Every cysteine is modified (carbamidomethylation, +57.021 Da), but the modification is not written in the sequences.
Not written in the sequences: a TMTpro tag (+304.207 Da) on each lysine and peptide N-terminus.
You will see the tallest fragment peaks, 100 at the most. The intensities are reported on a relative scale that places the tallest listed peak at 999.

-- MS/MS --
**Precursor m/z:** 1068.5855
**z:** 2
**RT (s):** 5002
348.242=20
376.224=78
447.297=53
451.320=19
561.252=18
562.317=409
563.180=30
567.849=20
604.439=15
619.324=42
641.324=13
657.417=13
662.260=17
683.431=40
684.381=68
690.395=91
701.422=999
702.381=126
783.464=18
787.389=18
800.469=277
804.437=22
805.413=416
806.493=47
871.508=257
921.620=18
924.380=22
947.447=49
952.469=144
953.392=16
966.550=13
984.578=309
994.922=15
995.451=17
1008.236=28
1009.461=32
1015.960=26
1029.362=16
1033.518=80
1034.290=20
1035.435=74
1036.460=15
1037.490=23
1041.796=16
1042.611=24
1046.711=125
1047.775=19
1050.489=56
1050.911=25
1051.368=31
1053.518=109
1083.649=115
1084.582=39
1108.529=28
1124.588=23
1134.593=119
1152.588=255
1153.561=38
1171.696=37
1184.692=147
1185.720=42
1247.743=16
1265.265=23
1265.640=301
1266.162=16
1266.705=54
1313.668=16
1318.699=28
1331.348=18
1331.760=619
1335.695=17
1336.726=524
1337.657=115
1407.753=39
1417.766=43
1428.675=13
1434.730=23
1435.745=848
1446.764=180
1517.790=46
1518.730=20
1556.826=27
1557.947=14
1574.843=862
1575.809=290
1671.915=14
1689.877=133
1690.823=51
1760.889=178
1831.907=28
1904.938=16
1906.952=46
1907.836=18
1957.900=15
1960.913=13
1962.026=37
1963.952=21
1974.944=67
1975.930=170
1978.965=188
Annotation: {"447.30": "b2", "562.32": "b3", "619.32": "b4", "684.38": "y6-NH3", "690.40": "b5", "701.42": "y6", "783.46": "y7-NH3", "787.39": "b6-H2O", "800.47": "y7", "805.41": "b6", "871.51": "y8", "952.47": "b7", "966.55": "y9-H2O", "984.58": "y9", "1053.52": "b8", "1083.65": "y10", "1124.59": "a9", "1134.59": "b9-H2O", "1152.59": "b9", "1184.69": "y11", "1265.64": "b10", "1318.70": "b11-H2O", "1331.76": "y12", "1336.73": "b11", "1417.77": "b12-H2O", "1435.75": "b12", "1446.76": "y13", "1517.79": "y14", "1556.83": "y15-H2O", "1574.84": "y15", "1671.92": "y16-H2O", "1689.88": "y16", "1760.89": "y17", "1831.91": "b16-NH3", "1962.03": "b17"}
Best match: AADGADFTVLAVPSQTLR
Match probability: 99%
Calculated monoisotopic mass: 2135.1547 Da
Error: +0.8 ppm
Explained intensity: 74%
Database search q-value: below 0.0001
Source protein: Glycerol-3-phosphate dehydrogenase [NAD(P)+] (gpsA, A0A291QH40)
Protein positions: 77-94
Neutral mass: 2135.156 Da

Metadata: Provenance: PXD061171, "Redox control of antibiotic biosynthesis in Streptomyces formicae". Biological source: Streptomyces formicae. Conditions of this sample: material: whole-cell biomass; medium: SFM agar; time: 5 days growth. Protein digestion was performed with trypsin. The peptide ions were fragmented by CID; the mass spectrometer was Orbitrap Eclipse.